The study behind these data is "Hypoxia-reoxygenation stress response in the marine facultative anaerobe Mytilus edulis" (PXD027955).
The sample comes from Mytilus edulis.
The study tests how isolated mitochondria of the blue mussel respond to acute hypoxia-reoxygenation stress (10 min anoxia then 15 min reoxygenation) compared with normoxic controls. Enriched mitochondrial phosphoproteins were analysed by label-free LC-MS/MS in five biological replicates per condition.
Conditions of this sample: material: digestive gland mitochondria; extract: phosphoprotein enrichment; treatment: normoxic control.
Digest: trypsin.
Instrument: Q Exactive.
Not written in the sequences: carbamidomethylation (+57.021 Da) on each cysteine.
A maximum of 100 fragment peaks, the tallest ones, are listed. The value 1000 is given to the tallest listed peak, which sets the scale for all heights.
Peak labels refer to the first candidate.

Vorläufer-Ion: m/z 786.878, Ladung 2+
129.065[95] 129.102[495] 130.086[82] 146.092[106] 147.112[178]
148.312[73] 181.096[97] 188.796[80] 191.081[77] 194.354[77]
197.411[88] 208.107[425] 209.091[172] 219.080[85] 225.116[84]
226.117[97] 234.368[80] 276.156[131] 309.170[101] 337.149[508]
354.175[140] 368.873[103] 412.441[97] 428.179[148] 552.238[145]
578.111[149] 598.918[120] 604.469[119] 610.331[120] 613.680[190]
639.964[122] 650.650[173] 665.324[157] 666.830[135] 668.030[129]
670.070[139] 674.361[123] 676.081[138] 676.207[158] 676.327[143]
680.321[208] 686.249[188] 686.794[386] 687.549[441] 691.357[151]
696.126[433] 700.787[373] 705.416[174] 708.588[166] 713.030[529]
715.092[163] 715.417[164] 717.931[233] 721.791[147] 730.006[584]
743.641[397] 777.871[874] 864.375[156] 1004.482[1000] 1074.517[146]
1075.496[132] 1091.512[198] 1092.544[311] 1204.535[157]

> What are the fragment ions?
147.112 -> y1 +K | 276.156 -> y2 +E | 691.357 -> y6 | 1004.482 -> y9 +PTD | 1091.512 -> y10 +S | 226.117 -> b2 +QP | 354.175 -> b3 +Q | 129.102 -> y1-H2O | 130.086 -> y1-NH3 | 208.107 -> b2-H2O | 209.091 -> b2-NH3 | 337.149 -> b3-NH3 | 552.238 -> b5-NH3 | 864.375 -> b8-H2O | 777.871 -> precursor-H2O 2+

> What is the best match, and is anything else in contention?
QPQQSPTDNSTLEK (near certain)

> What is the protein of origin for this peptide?
EXOC3 (MEDL_55763, A0A8S3UBG7), residues 170 to 183.

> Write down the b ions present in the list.
b2 and b3.

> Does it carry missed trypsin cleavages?
None present.